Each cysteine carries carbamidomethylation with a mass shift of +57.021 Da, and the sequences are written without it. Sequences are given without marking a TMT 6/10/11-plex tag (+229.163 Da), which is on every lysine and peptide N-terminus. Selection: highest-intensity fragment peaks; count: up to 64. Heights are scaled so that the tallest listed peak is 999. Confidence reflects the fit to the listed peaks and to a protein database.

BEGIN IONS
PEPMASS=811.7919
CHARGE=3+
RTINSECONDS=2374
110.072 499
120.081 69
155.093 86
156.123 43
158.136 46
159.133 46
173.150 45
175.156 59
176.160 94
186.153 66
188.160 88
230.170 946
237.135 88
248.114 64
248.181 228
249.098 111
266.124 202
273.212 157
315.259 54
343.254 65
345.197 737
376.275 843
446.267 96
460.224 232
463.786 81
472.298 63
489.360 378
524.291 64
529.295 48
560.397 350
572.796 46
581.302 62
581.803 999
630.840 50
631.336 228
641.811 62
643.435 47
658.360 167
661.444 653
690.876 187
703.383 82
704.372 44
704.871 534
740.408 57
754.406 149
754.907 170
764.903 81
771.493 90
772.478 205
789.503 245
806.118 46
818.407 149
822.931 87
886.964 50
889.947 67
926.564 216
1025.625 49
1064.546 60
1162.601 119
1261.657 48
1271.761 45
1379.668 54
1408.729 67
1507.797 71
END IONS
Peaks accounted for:
mz,ion
376.275,y1 +K
489.360,y2 +I
560.397,y3 +A
661.444,y4 +T
789.503,y5 +Q
926.564,y6 +H
463.786,y6 2+
1025.625,y7 +V
1271.761,y9 +VF
345.197,b1 +N(+0.98)
460.224,b2 +D
524.291,b5 2+ +TKE
1162.601,b6 +D
581.803,b6 2+
1261.657,b7 +V
631.336,b7 2+
1408.729,b8 +F
704.871,b8 2+
1507.797,b9 +V
754.406,b9 2+
822.931,b10 2+ +H
886.964,b11 2+ +Q
643.435,y4-H2O
771.493,y5-H2O
772.478,y5-NH3
572.796,b6-H2O 2+
806.118,precursor-NH3 3+
237.135,internal-VH
266.124,internal-HQ
703.383,internal-DTKE
110.072,immonium H
120.081,immonium F
230.170,cleaved tag
754.907,b9 2+ M+1
Interpretation: N(+0.98)DTKEDVFVHQTAIK
Match probability: 99%
Mods: deamidation on N1
Formula: C100[13C]12H180N23[15N]3O33
Calculated mass: 2432.3520 Da
Intensity explained: 78%
Measured neutral mass: 2432.354 Da
Order taken from the database: T3-E5

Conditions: Derived from Mus musculus. Recorded for this sample: strain: C57BL/6 background; material: tibialis anterior muscle; health: mixed: healthy and Duchenne muscular dystrophy models; multiplexed genotypes: wild type, mdx, mdx52 (3 mice each); fraction: IEF fraction 55. Peptides were produced with trypsin as the protease. Fragmentation by HCD; spectra measured on Q Exactive.